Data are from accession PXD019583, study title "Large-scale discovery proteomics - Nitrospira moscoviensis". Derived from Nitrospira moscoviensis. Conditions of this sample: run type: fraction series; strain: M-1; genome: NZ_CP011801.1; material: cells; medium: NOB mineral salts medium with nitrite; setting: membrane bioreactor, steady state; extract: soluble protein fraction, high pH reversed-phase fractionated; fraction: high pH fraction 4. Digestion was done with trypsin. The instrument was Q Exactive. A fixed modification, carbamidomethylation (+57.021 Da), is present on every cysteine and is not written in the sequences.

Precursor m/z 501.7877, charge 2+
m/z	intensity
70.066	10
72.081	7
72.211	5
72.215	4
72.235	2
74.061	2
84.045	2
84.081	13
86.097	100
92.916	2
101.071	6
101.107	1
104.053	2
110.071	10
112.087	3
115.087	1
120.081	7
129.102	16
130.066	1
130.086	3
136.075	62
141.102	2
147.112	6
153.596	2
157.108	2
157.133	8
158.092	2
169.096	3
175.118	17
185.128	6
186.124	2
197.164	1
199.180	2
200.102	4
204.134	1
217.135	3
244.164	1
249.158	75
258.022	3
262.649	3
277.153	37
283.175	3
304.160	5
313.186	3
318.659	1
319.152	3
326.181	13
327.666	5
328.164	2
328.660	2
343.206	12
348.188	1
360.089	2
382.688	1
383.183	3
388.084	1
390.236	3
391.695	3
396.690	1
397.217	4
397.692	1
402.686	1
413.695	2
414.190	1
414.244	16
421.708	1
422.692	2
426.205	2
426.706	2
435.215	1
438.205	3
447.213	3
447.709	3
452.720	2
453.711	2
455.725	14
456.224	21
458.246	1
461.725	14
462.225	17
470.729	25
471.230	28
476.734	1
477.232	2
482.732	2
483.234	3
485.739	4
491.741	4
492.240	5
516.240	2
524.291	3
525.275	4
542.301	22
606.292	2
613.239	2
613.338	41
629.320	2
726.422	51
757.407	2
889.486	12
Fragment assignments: imm. L/I 86.097 | a2 249.158 | imm. Y 136.075 | y7 726.422 | y6 613.338 | b2 277.153 | y5 542.301 | y1 175.118 | y4 414.244 | y3-NH3 326.181 | y3 343.206 | y8 889.486 | imm. P 70.066 | int LA-CO 157.133 | int LA 185.128 | imm. Q 101.071 | y4-NH3 397.217 | y5-NH3 525.275 | int AQ 200.102 | int LAQ 313.186 | int AP 169.096 | imm. R-NH3 112.087 | b3 390.236 | y1-NH3 158.092 | imm. Q-NH3 84.045 | int AP-CO 141.102 | y1-H2O 157.108 | int YLA 348.188
Peptide candidates:
#1 IYLAQAPAR (confidence 99%)
Modifications: none
Calculated mass: 1001.5658 Da
Precursor mass error: -5.0 ppm
Matched intensity: 62%
Cleavages seen: 7 of 8
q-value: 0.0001
Protein: Putative Vitamin B12 import system, periplasmic binding protein BtuF (NITMOv2_1827, A0A0K2GCB6)
Location: 31-39
Protein's organism: Nitrospira moscoviensis
Measured neutral mass: 1001.561 Da